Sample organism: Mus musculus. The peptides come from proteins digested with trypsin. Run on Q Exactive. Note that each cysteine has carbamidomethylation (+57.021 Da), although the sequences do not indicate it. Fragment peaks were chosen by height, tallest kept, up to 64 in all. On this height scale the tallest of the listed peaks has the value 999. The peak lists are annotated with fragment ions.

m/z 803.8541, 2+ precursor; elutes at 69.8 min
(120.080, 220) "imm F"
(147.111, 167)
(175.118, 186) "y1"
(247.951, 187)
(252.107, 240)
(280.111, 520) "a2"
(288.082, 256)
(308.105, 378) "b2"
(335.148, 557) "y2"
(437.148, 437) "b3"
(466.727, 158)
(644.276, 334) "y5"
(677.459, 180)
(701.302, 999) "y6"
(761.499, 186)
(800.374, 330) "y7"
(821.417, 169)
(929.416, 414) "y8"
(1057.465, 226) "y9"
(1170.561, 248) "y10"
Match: CFELQEVGPPDCR
Assignment confidence: confident, 99%
Chemical formula: C67H103N19O23S2
Calculated mass: 1605.6916 Da
Intensity explained: 76%
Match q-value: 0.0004
Protein match: Autotaxin (Enpp2, Q9R1E6)
Residues: 62-74
Taxon: Mus musculus
Precursor neutral mass: 1605.694 Da
Order not shown by the fragments: C1-F2, P9-D11